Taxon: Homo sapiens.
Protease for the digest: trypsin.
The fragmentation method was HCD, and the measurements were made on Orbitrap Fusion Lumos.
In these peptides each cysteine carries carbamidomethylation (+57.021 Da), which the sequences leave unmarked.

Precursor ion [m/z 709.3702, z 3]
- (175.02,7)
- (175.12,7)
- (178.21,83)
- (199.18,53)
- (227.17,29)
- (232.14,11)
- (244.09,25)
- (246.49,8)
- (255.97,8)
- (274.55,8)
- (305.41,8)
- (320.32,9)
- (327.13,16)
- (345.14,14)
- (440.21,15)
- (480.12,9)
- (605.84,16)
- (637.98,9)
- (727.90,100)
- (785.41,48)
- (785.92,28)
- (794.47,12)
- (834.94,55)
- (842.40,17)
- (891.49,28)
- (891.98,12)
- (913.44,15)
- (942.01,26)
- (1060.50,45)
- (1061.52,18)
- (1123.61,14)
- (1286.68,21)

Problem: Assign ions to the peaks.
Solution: 175.12 y1 +R, 232.14 y2 +G, 794.47 y7, 605.84 y10^2+ +SSK(gg), 727.90 y12^2+ +PF, 785.41 y13^2+ +D, 834.94 y14^2+ +V, 891.49 y15^2+ +I, 942.01 y16^2+ +T, 244.09 b2 +DQ, 345.14 b3 +T, 327.13 b3-18, 440.21 b4-18

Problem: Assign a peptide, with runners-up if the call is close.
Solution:
1. DQTIVDPFSSK(gg)HNVIVGR: high

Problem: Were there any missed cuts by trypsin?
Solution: None present.

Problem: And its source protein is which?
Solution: Structural maintenance of chromosomes protein 3 (SMC3, Q9UQE7), residues 16 to 33.

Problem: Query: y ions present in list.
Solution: y1, y2, y7, y10, y12, y13, y14, y15 and y16.